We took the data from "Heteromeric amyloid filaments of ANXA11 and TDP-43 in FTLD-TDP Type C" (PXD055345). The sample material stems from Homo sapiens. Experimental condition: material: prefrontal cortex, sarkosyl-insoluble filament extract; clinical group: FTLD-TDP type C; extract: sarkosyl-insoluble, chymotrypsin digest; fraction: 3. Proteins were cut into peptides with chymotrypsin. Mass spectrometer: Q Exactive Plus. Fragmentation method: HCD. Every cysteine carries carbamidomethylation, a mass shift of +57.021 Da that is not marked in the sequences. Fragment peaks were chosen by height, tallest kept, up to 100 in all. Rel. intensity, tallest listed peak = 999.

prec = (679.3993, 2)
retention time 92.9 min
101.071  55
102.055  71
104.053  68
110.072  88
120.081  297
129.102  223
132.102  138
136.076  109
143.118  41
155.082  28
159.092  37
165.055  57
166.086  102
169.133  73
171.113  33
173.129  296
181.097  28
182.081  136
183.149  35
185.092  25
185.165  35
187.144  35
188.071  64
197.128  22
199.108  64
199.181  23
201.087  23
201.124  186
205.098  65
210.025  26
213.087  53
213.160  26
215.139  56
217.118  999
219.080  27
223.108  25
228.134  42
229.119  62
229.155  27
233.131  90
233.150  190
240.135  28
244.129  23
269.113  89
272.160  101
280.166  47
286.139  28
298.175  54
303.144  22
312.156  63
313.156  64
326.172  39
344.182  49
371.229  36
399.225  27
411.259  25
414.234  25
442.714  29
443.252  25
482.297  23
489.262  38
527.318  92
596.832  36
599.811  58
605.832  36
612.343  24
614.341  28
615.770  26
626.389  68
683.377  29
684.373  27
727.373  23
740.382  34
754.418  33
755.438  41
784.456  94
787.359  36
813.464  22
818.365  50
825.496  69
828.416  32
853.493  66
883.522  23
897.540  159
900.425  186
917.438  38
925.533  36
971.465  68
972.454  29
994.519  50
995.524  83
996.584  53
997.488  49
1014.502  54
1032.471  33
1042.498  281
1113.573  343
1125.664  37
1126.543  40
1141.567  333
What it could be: {"SLAVKDGLIVETL": "99%"}
PTMs: none
Formula: C61H108N14O20
Error: -1.8 ppm
Intensity explained: 18%
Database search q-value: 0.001
Order not fixed by the main ion series: S1-L2, K5-L8, V10-E11
Labelled peaks: 132.102 y1, 233.150 y2, 201.124 b2, 272.160 b3, 371.229 b4, 784.456 b8, 897.540 b9, 215.139 y2-H2O, 344.182 y3-H2O, 443.252 y4-H2O, 482.297 b5-NH3, 173.129 a2, 102.055 immonium E